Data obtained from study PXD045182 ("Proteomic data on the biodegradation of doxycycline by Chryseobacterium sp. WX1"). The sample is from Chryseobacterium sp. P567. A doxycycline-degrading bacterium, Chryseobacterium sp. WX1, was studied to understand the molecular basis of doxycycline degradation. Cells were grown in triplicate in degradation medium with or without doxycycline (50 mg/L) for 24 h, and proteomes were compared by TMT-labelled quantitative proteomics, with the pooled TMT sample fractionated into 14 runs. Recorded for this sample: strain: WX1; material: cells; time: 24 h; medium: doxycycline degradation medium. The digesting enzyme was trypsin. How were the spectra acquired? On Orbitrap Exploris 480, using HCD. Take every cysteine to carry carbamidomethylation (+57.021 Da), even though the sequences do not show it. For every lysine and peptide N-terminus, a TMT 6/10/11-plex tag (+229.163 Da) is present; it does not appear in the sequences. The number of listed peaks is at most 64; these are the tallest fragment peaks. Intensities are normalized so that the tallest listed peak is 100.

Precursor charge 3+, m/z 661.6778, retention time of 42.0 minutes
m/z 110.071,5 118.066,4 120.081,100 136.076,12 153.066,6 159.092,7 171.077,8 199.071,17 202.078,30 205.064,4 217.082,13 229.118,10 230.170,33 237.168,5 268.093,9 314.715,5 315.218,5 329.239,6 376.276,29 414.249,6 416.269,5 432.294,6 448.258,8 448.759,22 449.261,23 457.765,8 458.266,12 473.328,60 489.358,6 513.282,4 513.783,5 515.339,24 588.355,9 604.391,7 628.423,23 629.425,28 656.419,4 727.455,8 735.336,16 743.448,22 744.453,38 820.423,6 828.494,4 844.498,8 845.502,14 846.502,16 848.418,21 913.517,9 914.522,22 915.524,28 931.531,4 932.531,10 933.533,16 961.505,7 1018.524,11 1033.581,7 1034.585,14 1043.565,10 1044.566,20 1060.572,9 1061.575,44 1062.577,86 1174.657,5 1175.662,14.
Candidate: MGEMGLLGM(+15.99)MVDPK
Certainty: uncertain
Lower-ranked matches: MGEMGLLGMM(+15.99)VDPK (uncertain)
Precursor neutral mass: 1982.012 Da
Peaks accounted for (best match): tag ion at 230.170 | y(2)^2+ at 237.168 | y(1) at 376.276 | y(2) at 473.328 | y(3) at 588.355 | b(5) at 735.336 | a(6) at 820.423 | b(6) at 848.418 | b(7) at 961.505 | b(8) at 1018.524